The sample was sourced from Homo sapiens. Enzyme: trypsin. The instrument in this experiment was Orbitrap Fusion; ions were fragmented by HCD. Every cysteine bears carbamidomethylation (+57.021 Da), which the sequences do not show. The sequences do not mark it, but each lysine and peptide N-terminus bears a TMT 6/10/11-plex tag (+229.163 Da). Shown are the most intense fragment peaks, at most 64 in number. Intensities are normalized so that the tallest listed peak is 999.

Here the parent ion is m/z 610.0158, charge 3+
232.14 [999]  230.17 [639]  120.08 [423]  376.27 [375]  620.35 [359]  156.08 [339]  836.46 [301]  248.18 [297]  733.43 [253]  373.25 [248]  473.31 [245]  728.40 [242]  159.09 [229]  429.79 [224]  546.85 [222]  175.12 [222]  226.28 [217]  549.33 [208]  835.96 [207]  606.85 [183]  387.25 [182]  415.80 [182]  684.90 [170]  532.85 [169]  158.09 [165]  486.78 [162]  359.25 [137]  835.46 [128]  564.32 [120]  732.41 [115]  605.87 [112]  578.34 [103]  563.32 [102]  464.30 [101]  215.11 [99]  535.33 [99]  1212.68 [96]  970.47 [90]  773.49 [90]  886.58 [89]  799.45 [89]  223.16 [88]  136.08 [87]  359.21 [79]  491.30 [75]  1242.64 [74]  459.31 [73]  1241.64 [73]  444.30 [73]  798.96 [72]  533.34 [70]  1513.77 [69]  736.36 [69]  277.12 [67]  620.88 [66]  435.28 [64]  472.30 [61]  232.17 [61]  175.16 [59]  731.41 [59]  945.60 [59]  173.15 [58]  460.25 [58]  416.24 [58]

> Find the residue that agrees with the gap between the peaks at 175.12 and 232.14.
The spacing of 57.02 matches glycine (G), whose residue mass is 57.02.

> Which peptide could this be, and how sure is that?
- KGTISFFEIDGR (0.99)

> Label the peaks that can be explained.
120.08,immonium F
158.09,y1-NH3
175.12,y1
215.11,y2-NH3
230.17,tag ion
232.14,y2
373.25,b3(2+)
429.79,b4(2+)
460.25,y4
464.30,b5-H2O(2+)
473.31,b5(2+)
546.85,b6(2+)
684.90,b8(2+)
736.36,y6
798.96,b10(2+)
945.60,b5
970.47,y8
1241.64,y11
1242.64,y11 iso1

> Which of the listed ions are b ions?
b3, b4, b5, b6, b8 and b10.

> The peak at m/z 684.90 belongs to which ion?
The ion b8(2+) accounts for m/z 684.90: the first 8 residues (KGTISFFE), charge 2+.

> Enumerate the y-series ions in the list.
y1, y2, y4, y6, y8 and y11.

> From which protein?
Histone acetyltransferase KAT5 (KAT5, Q92993), residues 296 to 307.